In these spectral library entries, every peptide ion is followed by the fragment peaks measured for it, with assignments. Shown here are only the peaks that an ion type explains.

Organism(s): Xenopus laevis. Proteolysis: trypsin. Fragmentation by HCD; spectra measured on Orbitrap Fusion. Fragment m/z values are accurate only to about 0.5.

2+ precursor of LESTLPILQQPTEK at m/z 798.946
mz=215.09 int=17 [a2]
mz=243.09 int=26 [b2]
mz=403.18 int=8 [a4]
mz=413.18 int=26 [b4-H2O]
mz=431.13 int=9 [b4]
mz=474.16 int=24 [y4]
mz=475.18 int=8 [y4 13C]
mz=516.37 int=8 [a5]
mz=527.46 int=15 [y9^2]
mz=584.11 int=10 [y10^2 or y5-H2O]
mz=585.25 int=10 [y5-NH3]
mz=730.21 int=6 [y6]
mz=843.42 int=16 [y7]
mz=844.41 int=9 [y7 13C]
mz=956.48 int=10 [y8]
mz=1036.48 int=8 [y9-NH3]
mz=1037.60 int=6 [y9-NH3 13C]
mz=1053.53 int=100 [y9]
mz=1054.52 int=59 [y9 13C]
Chance of being right: 99%

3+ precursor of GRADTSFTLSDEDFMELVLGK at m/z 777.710
mz=129.08 int=86 [y1-H2O]
mz=147.10 int=72 [y1]
mz=204.06 int=100 [y2]
mz=317.21 int=63 [y3]
mz=416.26 int=55 [y4]
mz=735.27 int=54 [b7]
mz=818.31 int=76 [b8-H2O]
mz=819.37 int=45 [b8-H2O 13C]
mz=836.28 int=97 [b8]
mz=936.65 int=54 [y8]
mz=1051.56 int=89 [y9]
mz=1180.41 int=50 [y10]
Chance of being right: 99%